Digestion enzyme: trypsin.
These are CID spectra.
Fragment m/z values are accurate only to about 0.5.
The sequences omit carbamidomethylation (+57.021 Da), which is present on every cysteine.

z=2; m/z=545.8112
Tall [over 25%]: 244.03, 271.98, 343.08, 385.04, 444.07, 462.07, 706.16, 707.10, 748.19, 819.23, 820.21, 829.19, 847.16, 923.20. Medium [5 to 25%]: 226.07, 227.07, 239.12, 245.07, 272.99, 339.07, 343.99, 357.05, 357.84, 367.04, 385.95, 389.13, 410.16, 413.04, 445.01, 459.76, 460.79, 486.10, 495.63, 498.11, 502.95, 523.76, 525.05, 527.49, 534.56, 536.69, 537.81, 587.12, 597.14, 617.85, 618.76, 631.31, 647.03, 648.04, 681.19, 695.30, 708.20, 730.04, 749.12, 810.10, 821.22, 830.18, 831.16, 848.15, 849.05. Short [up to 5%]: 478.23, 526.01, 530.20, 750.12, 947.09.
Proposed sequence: N[+0.9840]GVLYVTVPK 98%
Calculated monoisotopic mass: 1089.6070 Da
Mass error: +0.8 ppm
Neutral mass: 1089.608 Da
Residues whose order the peaks leave open: N1-G2, Y5-V6, P9-K10
Peak identities: 244.03 -> y2; 271.98 -> b3; 343.08 -> y3; 357.05 -> a4; 367.04 -> b4-H2O; 385.04 -> b4; 385.95 -> b4 isotope; 410.16 -> y7++; 444.07 -> y4; 445.01 -> y4 isotope; 459.76 -> y8++; 530.20 -> b5-H2O; 536.69 -> p-H2O++; 647.03 -> b6; 648.04 -> b6 isotope; 706.16 -> y6; 707.10 -> y6 isotope; 748.19 -> b7; 749.12 -> b7 isotope; 819.23 -> y7; 820.21 -> y7 isotope; 847.16 -> b8; 848.15 -> b8 isotope